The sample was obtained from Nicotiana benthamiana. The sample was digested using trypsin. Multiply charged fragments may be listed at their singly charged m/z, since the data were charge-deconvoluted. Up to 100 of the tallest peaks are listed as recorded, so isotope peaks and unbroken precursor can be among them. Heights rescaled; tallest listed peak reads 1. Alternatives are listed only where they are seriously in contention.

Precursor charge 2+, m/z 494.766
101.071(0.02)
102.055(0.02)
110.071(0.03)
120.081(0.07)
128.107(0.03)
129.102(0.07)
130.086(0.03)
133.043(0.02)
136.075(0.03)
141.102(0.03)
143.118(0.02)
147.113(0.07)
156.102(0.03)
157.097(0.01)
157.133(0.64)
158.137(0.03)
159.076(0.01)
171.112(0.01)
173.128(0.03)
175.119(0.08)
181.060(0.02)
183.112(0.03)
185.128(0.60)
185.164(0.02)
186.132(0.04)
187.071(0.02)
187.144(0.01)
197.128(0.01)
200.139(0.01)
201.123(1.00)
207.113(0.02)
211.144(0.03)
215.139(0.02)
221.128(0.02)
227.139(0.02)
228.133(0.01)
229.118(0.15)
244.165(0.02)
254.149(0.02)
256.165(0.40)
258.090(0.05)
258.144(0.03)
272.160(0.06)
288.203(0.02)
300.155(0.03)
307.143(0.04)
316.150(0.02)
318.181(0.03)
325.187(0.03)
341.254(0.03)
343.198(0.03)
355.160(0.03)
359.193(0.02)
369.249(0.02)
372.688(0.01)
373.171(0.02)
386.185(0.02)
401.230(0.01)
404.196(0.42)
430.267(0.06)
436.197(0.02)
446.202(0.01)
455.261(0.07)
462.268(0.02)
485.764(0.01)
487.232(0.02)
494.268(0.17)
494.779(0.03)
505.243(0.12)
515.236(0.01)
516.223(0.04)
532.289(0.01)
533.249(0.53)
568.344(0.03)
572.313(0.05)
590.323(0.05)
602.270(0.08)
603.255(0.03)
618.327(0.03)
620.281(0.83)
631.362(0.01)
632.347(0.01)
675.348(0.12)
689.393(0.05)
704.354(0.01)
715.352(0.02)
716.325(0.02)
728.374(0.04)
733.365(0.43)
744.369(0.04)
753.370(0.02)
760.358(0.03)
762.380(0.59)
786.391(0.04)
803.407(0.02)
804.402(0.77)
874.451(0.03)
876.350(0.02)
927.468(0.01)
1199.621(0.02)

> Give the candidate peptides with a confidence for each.
ALALSPTC[+57.0215]R
Confidence: 99%

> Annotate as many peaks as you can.
133.043 → imm. C(cam)
157.133 → a2
158.137 → a2 M+1
173.128 → LS-CO internal
175.119 → y1
183.112 → LS-H2O internal
185.128 → b2
186.132 → b2 M+1
201.123 → LS internal
254.149 → ALS-H2O internal
256.165 → b3
272.160 → ALS internal
341.254 → a4
369.249 → b4
436.197 → y3
485.764 → precursor-H2O 2+
515.236 → y4-H2O
516.223 → y4-NH3
533.249 → y4
602.270 → y5-H2O
603.255 → y5-NH3
620.281 → y5
715.352 → y6-H2O
733.365 → y6
786.391 → y7-H2O
804.402 → y7

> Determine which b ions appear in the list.
b2, b3 and b4.

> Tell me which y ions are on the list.
y1, y3, y4, y5, y6 and y7.

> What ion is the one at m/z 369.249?
Peak m/z 369.249 -> b4: the first 4 residues (ALAL), charge 1+.